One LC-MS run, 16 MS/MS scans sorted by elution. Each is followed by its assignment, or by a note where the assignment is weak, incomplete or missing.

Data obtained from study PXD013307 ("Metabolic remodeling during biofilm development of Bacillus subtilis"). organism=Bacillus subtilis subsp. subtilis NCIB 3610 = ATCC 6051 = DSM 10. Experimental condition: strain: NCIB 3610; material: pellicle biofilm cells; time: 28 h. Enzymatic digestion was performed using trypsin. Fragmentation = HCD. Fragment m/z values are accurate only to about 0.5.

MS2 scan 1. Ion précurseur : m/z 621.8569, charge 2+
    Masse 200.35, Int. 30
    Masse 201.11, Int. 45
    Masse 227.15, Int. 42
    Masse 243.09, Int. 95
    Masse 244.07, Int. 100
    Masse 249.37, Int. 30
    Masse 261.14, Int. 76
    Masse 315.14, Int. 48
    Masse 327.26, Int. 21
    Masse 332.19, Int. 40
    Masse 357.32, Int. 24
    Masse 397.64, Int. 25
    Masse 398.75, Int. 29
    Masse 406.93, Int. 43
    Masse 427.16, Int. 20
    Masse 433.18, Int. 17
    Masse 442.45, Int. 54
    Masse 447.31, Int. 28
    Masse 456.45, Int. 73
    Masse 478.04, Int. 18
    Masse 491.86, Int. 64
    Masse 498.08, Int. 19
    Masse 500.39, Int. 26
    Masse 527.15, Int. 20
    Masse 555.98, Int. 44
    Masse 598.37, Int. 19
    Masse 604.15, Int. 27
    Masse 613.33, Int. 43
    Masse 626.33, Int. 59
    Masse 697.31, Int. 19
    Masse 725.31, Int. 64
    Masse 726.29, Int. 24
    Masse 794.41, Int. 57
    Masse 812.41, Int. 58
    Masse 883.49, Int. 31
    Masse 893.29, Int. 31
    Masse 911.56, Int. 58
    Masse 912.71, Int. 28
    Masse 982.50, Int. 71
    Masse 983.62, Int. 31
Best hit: K(but)KEAVVSVAQN, 65%; alternatively KK(but)EAVVSVAQN, 20%
These differ only in where the modification sits.
Protein: Ketol-acid reductoisomerase (NADP(+)) (ilvC, P37253)
Assignments, taking the likeliest candidate: 243.09 is y2-H2O | 261.14 is y2 | 456.45 is b3 or b8++ | 982.50 is b9 | 491.86 is b9++ | 725.31 is b6 | 626.33 is b5 | 812.41 is b7 | 911.56 is b8 | 794.41 is b7-H2O | 555.98 is b10++ | 406.93 is b7++ | 332.19 is y3 | 983.62 is b9 iso1 | 912.71 is b8 iso1 | 726.29 is b6 iso1 | 327.26 is b2 | 527.15 is b4 | 598.37 is a5

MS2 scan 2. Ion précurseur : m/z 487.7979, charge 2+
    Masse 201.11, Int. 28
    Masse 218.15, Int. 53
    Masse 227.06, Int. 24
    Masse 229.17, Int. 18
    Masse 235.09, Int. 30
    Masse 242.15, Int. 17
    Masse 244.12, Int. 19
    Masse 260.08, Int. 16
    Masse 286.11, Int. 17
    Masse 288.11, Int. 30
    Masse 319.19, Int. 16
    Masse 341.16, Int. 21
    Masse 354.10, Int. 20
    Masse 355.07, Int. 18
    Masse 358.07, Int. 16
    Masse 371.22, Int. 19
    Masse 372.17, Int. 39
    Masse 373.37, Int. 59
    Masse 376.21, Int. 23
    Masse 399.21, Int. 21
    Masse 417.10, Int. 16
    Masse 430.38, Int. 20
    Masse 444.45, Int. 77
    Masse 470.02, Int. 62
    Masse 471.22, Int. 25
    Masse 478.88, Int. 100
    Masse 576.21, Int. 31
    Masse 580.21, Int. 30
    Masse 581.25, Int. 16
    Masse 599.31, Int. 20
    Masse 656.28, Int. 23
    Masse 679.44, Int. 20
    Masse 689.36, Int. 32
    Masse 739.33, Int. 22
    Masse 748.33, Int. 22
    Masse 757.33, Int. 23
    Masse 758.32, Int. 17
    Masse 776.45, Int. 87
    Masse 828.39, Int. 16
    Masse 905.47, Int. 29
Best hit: K(but)SISLGTAK, 90%
Chemical formula: C43H79N11O14 | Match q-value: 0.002 | Protein: Probable fructose-bisphosphate aldolase (fbaA, P13243)
Assignments: 478.88 is precursor-H2O++ | 776.45 is y8 | 218.15 is y2 | 689.36 is y7 | 576.21 is y6 | 201.11 is y2-NH3 | 757.33 is b7 | 656.28 is b6 | 376.21 is y4 | 739.33 is b7-H2O | 399.21 is b3 | 599.31 is b5 | 371.22 is a3 | 286.11 is b2 | 828.39 is b8 | 319.19 is y3

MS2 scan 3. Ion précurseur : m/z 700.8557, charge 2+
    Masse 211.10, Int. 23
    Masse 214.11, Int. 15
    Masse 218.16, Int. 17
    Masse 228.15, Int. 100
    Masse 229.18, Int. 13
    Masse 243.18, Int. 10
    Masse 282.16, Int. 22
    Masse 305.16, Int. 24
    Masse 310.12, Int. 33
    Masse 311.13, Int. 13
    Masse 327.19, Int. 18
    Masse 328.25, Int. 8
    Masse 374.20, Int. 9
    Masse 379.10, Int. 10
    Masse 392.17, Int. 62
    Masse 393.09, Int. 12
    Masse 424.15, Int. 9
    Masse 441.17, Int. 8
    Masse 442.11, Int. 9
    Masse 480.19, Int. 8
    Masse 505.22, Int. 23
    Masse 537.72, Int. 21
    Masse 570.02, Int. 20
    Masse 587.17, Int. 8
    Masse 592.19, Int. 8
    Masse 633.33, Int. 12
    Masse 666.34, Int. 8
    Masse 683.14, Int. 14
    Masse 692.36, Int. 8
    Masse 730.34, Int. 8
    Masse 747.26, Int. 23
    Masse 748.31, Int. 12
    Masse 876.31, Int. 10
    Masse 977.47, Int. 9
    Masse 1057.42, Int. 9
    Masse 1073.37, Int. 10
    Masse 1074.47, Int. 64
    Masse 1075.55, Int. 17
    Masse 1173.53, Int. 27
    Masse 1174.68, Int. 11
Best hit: INVN(-nh3)TENQISSAK, 75%
Assignments: 228.15 is b2 | 1074.47 is y10 | 392.17 is y4 | 310.12 is b3-NH3 | 1173.53 is y11 | 305.16 is y3 | 505.22 is y5 | 211.10 is b2-NH3 | 747.26 is y7 | 537.72 is y10++ | 327.19 is b3 | 1075.55 is y10 iso1 | 218.16 is y2 | 393.09 is y4 iso1 | 633.33 is y6 | 748.31 is y7 iso1 | 1174.68 is y11 iso1 | 876.31 is y8 | 1057.42 is y10-NH3 | 977.47 is y9 | 374.20 is y4-H2O or y7++ | 424.15 is b4 | 730.34 is y7-NH3 | 587.17 is y11++ | 592.19 is b11++

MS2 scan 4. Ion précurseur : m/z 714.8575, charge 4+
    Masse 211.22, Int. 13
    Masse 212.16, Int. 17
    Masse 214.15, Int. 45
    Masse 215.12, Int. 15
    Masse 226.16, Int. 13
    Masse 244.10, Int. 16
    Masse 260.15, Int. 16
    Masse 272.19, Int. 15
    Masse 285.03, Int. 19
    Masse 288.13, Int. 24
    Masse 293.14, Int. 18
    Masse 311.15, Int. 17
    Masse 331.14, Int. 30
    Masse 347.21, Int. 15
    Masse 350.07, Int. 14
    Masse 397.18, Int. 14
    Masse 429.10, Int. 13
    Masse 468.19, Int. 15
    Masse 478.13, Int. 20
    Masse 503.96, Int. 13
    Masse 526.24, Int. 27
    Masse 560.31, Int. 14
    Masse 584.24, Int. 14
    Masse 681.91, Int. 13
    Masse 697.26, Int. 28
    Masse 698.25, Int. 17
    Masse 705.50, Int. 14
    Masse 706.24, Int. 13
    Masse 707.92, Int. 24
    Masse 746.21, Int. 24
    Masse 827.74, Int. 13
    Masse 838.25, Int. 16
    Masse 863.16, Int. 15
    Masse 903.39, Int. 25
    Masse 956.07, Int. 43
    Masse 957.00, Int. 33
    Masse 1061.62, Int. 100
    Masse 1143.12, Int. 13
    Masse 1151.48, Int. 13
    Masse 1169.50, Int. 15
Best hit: NVATGEYPIWAYQHSYTKGEATGLAK as its M+1 isotope, 85%; alternatively NVATGEYPIWAYQ(deam)HSYTKGEATGLAK, 5%
A deamidated peptide is hard to tell from a heavier isotope of the unmodified one.
Chemical formula: C130H191N33O40 | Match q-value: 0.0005 | Protein: Phosphate-binding protein PstS (pstS, P46338)
Assignments, taking the likeliest candidate: 214.15 is b2 | 956.07 is y17++ | 331.14 is y3 | 707.92 is y19+++ | 746.21 is y8 or y14++ | 285.03 is b3 | 863.16 is y16++ | 560.31 is y6 | 827.74 is y15++ | 681.91 is y13++

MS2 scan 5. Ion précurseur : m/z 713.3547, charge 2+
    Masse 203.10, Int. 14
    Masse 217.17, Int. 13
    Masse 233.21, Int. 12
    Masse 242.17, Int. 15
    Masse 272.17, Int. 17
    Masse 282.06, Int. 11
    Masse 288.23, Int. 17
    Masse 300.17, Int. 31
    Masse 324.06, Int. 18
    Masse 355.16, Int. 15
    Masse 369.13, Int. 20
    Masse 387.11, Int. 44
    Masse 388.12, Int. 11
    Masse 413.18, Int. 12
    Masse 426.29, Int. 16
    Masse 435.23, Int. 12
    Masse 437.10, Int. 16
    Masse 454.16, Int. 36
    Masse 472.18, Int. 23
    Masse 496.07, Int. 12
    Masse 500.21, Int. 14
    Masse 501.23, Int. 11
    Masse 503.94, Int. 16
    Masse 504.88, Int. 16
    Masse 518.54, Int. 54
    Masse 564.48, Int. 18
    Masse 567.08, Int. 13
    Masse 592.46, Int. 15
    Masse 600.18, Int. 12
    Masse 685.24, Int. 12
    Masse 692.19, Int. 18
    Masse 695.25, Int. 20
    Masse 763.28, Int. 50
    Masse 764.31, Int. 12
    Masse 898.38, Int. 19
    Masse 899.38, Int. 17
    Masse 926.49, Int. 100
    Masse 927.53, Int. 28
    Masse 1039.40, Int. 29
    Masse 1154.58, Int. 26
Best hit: SPSDIYAQQ(deam)FLR, 90%; alternatively SPSDIYAQ(deam)QFLR, 10%
These differ only in where the modification sits.
Chemical formula: C64H96N16O21 | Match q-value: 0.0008 | Protein: Homoserine dehydrogenase (hom, P19582)
Assignments, taking the likeliest candidate: 926.49 is y7 | 763.28 is y6 | 387.11 is b4 | 927.53 is y7 iso1 | 1154.58 is y9 | 472.18 is a5 | 369.13 is b4-H2O | 288.23 is y2 | 272.17 is b3 | 500.21 is b5 | 435.23 is y3 | 764.31 is y6 iso1 | 388.12 is b4 iso1

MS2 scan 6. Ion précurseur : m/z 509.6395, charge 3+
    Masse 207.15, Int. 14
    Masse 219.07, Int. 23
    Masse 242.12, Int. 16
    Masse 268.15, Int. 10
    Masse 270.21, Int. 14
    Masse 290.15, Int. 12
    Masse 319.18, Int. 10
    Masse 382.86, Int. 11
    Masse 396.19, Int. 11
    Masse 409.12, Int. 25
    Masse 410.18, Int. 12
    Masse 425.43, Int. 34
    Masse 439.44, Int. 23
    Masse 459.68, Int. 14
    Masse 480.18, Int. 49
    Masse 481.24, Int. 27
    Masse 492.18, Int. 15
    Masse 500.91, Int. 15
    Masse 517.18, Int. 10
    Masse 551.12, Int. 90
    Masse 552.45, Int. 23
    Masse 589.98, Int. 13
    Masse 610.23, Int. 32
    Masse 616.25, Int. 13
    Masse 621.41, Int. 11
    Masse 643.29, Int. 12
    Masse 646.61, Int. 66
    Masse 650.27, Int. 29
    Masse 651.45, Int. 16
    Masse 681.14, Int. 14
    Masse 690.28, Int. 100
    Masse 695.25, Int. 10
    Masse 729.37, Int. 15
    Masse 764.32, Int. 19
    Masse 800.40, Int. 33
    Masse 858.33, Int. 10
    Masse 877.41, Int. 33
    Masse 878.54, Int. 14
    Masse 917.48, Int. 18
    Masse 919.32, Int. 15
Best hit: LQAK(but)VPGLVAAFSR, 80%
Assignments: 690.28 is b6-NH3 | 551.12 is y5 | 480.18 is y4 | 877.41 is b8 | 610.23 is b5 | 650.27 is y6 | 409.12 is y3 | 439.44 is b8++ | 764.32 is b7 | 917.48 is y9 | 651.45 is y6 iso1 | 242.12 is b2 | 878.54 is b8 iso1 | 459.68 is y9++ | 643.29 is y12++ | 382.86 is b7++

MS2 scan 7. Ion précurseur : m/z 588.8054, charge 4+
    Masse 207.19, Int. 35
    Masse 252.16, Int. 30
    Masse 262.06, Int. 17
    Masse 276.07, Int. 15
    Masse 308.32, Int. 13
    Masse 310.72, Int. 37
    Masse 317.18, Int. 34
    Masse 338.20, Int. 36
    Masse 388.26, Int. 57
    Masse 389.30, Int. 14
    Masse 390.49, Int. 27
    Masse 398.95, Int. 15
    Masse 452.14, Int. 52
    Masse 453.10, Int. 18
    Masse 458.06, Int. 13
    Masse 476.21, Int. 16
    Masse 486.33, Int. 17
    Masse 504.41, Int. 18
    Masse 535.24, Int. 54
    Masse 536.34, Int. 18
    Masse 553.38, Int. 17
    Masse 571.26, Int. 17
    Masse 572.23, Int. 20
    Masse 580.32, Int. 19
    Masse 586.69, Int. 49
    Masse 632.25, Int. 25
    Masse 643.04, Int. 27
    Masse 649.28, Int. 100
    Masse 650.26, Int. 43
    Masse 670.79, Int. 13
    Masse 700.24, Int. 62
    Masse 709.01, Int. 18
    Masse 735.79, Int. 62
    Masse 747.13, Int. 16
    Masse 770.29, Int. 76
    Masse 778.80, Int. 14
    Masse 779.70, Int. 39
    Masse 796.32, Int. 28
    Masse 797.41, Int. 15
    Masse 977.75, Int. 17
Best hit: AEHNPVVMVHGIGGASFNFAGIK, 99%
Chemical formula: C106H162N30O29S | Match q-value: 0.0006 | Protein: Lipase EstA (estA, P37957)
Assignments: 649.28 is y6 | 700.24 is b14++ | 735.79 is b15++ | 388.26 is y4 | 535.24 is y5 | 452.14 is b4 | 586.69 is b11++ | 650.26 is y6 iso1 | 338.20 is b3 | 317.18 is y3 | 796.32 is y7 | 643.04 is b12++ | 632.25 is y6-NH3 | 536.34 is y5 iso1 | 453.10 is b4 iso1 | 398.95 is y7++ | 797.41 is y7 iso1 | 778.80 is b16++ | 389.30 is y4 iso1

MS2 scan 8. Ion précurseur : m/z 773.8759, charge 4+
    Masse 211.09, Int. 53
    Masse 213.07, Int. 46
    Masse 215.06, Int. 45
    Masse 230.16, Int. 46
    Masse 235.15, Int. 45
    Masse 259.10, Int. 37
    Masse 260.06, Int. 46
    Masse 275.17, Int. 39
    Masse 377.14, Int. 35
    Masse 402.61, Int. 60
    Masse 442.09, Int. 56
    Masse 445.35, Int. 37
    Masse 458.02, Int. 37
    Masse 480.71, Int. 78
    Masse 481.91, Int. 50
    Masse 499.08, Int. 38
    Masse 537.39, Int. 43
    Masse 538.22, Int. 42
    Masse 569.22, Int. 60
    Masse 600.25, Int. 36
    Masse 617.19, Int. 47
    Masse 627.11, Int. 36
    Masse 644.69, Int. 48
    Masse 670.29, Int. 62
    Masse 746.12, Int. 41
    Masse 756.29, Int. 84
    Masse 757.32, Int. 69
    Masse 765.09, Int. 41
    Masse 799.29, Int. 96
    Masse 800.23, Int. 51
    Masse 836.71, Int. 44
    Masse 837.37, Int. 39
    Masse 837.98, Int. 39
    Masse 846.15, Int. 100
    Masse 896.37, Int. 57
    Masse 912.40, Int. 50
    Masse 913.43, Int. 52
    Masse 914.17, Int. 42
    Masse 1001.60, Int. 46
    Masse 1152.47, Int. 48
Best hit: EM(ox)KPLPHEITGPDNDLNDFIETYMKK as its M+1 isotope, 60%; alternatively EMKPLPHEITGPDNDLNDFIETYM(ox)KK as its M+1 isotope, 15%; alternatively EM(ox)KPLPHEITGPDN(deam)DLNDFIETYMKK, 5%
Assignments, taking the likeliest candidate: 846.15 is b15++ | 799.29 is y6 | 670.29 is y5 | 569.22 is y4 | 896.37 is b23+++ or y23+++ | 800.23 is y6 iso1 | 912.40 is y7 | 275.17 is y2 | 377.14 is a3

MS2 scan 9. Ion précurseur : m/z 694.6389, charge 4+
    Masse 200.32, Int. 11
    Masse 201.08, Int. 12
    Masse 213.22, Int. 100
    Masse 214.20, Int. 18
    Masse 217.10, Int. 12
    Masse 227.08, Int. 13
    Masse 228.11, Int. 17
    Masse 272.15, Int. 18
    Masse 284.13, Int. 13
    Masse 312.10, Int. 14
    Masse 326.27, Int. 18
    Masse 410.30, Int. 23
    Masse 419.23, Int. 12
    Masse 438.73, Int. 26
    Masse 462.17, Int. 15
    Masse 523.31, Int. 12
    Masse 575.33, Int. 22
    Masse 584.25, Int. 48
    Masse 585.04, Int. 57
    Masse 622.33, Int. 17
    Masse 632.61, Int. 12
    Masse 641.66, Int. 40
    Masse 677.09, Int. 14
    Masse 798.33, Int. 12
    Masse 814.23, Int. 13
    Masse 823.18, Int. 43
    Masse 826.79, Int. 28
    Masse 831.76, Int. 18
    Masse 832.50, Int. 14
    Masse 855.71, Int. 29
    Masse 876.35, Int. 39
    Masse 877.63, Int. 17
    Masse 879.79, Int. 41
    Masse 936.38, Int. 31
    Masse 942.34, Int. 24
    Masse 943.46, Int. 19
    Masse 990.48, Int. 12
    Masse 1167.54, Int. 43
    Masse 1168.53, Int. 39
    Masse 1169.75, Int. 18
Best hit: VLAPGGK(but)IVILDTFNPQGSHLEIMR, 35%
Assignments: 213.22 is b2 | 584.25 is y10++ | 1167.54 is y10 | 823.18 is y14++ | 879.79 is y15++ | 641.66 is y11++ | 1168.53 is y10 iso1 | 936.38 is y16++ | 942.34 is y8 | 410.30 is a5 | 831.76 is y22+++ | 877.63 is a9 | 284.13 is b3 | 798.33 is y6 | 419.23 is y3

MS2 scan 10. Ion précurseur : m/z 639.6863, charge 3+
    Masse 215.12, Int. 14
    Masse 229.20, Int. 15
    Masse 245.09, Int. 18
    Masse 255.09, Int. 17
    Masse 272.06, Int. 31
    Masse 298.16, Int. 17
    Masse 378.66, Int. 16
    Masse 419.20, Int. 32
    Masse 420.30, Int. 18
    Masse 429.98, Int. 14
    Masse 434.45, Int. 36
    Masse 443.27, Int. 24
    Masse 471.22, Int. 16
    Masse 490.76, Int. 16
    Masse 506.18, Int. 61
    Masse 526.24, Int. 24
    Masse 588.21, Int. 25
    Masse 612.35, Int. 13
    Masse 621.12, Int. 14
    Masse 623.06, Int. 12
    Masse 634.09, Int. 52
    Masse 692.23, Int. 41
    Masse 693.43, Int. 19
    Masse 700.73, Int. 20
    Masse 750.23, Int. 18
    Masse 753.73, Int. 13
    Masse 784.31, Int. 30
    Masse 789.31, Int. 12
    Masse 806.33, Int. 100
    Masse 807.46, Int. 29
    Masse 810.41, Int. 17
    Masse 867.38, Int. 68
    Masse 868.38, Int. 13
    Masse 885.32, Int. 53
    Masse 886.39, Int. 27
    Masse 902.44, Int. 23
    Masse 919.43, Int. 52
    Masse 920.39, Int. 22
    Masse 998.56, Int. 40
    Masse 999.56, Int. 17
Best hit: KGMLTGPVTILNWSFPR, 99%
Chemical formula: C89H141N23O22S | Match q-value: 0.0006 | Protein: 5-methyltetrahydropteroyltriglutamate--homocysteine methyltransferase (metE, P80877)
Assignments: 806.33 is y6 | 867.38 is b9-H2O | 506.18 is y4 | 885.32 is b9 | 919.43 is y7 | 692.23 is y5 | 998.56 is b10 | 419.20 is y3 | 272.06 is y2 | 784.31 is b8 | 807.46 is y6 iso1 | 886.39 is b9 iso1 | 588.21 is b6 | 443.27 is b9++ | 902.44 is y7-NH3 | 920.39 is y7 iso1 | 693.43 is y5 iso1 | 750.23 is b14++ | 255.09 is y2-NH3 | 999.56 is b10 iso1 | 490.76 is b10-H2O++ | 868.38 is b9-H2O iso1 | 789.31 is y6-NH3

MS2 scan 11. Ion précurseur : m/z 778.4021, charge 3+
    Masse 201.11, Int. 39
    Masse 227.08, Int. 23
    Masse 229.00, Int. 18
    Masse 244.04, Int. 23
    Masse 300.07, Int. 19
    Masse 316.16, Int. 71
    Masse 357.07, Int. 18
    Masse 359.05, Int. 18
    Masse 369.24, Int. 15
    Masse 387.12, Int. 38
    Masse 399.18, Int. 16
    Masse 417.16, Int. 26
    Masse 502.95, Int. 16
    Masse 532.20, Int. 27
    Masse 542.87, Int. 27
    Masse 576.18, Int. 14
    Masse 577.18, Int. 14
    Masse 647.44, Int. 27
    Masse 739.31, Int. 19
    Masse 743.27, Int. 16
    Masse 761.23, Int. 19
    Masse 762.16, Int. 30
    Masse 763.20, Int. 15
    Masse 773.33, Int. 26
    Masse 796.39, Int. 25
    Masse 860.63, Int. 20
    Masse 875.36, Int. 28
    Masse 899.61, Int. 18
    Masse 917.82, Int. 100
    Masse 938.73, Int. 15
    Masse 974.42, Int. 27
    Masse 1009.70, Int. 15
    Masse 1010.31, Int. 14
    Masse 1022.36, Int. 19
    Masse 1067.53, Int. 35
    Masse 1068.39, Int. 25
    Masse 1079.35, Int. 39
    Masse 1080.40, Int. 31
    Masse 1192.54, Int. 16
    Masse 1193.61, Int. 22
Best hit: SLDAINELSK(but)LGFLDDDIER, 50%
Assignments: 917.82 is y15++ | 316.16 is b3 | 1079.35 is y9 | 201.11 is b2 | 387.12 is b4 | 1067.53 is y18++ | 1080.40 is y9 iso1 | 762.16 is y6 | 875.36 is y7 | 974.42 is y16++ | 532.20 is y4 | 647.44 is b12-H2O++ or y5 | 417.16 is y3 | 796.39 is y13++ | 860.63 is y14++ | 1022.36 is y8 | 739.31 is y12++ | 359.05 is a4 | 743.27 is b7 | 1192.54 is y10 | 399.18 is y3-H2O | 1009.70 is y17++ | 369.24 is b4-H2O | 763.20 is y6 iso1

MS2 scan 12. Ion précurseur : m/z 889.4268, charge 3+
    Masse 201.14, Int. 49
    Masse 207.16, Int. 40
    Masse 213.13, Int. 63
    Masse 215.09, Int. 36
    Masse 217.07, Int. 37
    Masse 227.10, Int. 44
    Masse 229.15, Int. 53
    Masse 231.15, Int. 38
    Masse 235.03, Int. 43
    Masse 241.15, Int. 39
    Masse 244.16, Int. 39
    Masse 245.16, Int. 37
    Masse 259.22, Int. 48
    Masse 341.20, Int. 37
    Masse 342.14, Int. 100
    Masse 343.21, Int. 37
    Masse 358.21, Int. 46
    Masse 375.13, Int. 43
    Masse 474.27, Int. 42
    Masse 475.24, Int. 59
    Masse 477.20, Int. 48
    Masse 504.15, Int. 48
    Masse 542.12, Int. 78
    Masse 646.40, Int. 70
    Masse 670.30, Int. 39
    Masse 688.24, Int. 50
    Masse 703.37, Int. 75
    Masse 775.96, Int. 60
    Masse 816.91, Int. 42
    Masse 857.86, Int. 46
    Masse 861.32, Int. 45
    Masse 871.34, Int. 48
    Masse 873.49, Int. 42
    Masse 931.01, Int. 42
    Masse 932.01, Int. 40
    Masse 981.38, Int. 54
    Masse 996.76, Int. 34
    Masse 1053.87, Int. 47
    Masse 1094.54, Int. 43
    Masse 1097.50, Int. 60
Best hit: no confident match

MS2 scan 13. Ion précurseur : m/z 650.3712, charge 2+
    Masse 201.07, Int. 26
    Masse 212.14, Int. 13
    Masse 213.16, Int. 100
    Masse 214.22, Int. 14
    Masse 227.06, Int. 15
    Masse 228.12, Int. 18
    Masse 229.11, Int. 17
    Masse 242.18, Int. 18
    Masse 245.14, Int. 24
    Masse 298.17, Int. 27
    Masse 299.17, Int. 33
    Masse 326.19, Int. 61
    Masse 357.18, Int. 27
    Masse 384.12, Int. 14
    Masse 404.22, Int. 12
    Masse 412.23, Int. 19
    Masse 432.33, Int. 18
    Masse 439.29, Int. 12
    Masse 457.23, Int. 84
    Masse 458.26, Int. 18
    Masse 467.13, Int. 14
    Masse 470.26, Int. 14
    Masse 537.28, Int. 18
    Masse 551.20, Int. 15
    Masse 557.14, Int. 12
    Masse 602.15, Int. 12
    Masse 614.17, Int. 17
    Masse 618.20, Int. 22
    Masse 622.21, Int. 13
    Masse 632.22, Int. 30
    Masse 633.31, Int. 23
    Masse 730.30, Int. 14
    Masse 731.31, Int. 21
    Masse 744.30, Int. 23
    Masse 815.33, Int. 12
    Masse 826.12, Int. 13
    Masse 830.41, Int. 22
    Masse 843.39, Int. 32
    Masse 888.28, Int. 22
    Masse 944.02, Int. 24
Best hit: IQGIGAGFVPDIL, 99%
Chemical formula: C61H98N14O17 | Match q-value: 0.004 | Protein: Cysteine synthase (cysK, P37887)
Assignments: 457.23 is y4 | 299.17 is b3 | 843.39 is b9 | 245.14 is y2 | 744.30 is b8 | 412.23 is b4 | 242.18 is b2 | 458.26 is y4 iso1 | 227.06 is y2-H2O

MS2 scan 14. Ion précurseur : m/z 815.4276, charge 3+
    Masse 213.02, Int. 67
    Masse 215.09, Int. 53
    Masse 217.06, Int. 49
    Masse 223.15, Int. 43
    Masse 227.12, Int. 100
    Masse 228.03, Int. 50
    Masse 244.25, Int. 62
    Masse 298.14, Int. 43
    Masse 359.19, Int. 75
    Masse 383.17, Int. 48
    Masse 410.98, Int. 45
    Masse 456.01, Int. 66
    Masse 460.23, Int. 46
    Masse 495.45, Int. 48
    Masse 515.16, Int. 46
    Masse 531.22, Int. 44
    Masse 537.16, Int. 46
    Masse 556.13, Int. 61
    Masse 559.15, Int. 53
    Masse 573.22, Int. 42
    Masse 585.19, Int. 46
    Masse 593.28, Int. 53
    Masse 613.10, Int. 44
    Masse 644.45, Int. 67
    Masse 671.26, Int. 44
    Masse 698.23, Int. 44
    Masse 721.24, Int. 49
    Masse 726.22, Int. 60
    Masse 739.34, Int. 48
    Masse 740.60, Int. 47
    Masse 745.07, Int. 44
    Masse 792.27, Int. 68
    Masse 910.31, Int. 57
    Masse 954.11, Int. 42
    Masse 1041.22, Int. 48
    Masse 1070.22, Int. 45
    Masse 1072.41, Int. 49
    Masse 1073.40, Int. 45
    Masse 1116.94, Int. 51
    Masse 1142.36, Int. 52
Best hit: IIADTPGAIGYLAFSYLTDDKVT, 80%
Assignments: 227.12 is b2 | 593.28 is b12++ or b6-H2O | 1072.41 is b11 | 739.34 is b8 | 1041.22 is y9 | 537.16 is b11++ | 298.14 is b3

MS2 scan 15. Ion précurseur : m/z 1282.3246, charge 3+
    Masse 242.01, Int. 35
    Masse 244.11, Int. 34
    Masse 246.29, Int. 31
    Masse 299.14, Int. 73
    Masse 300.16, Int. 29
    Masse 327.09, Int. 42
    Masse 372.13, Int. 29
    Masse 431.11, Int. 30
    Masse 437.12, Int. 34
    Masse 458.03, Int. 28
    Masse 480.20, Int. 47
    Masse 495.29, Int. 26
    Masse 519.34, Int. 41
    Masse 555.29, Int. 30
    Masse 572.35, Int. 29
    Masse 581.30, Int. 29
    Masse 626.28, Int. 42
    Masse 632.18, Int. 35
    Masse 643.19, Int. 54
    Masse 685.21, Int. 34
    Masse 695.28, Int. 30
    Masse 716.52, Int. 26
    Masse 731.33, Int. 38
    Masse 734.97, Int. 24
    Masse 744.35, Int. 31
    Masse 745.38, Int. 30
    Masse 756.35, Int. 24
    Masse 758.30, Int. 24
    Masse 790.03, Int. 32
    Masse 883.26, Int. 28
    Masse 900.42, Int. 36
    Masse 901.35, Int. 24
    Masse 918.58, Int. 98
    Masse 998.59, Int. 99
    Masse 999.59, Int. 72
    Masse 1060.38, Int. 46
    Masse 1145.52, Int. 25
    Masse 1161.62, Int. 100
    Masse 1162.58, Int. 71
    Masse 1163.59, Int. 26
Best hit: SGTVLNAFQPELSNGSLM(ox)DIGVYC(cam)IYPAVVLFGAPK as its M+1 isotope, 85%; alternatively SGTVLNAFQPELSN(deam)GSLM(ox)DIGVYC(cam)IYPAVVLFGAPK, 5%
A deamidated peptide is hard to tell from a heavier isotope of the unmodified one.
Chemical formula: C175H271N41O52S2 | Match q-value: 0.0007 | Protein: scyllo-inositol 2-dehydrogenase (NADP(+)) IolU (iolU, O05265)
Assignments, taking the likeliest candidate: 1161.62 is y11 | 998.59 is y10 | 918.58 is b9 | 999.59 is y10 iso1 | 1162.58 is y11 iso1 | 643.19 is b7 | 327.09 is b4-H2O | 519.34 is y5 | 731.33 is y7 | 900.42 is b9-H2O | 632.18 is y6 | 244.11 is y2 | 555.29 is b6-NH3 | 572.35 is b6 | 372.13 is y4 | 581.30 is y11++ | 458.03 is b5 | 758.30 is b15++ | 901.35 is b9-H2O iso1

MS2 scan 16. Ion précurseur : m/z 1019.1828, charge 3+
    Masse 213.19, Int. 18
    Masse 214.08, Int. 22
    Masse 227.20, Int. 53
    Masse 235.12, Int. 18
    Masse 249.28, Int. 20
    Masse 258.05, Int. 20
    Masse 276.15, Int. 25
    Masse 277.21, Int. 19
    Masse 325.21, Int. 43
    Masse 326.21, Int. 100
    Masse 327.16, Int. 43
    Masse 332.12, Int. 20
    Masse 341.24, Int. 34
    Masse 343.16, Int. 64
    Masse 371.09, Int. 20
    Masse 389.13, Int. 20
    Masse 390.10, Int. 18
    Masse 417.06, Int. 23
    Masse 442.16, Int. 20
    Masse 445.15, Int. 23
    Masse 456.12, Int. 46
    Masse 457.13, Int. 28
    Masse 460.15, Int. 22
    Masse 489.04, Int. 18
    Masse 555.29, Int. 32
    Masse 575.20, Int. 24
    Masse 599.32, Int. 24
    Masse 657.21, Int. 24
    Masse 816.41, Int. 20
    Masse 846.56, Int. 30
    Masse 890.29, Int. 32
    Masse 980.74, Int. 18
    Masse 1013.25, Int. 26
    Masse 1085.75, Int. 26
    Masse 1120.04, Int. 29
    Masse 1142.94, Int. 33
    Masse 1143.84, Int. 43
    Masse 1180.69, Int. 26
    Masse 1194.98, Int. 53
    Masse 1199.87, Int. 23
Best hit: DC(cam)LMHIDQLEELVRETELLAADVVSR as its M+1 isotope, 90%
Chemical formula: C129H216N36O45S2 | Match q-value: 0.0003 | Protein: Endoribonuclease YloC (yloC, O34441)
Assignments: 1142.94 is y20++ | 1085.75 is y19++ | 276.15 is b2 | 657.21 is b5 | 575.20 is y5 | 1199.87 is y21++ | 460.15 is y4 | 389.13 is b3 | 258.05 is b2-H2O | 371.09 is b3-H2O | 442.16 is y4-H2O | 980.74 is y25+++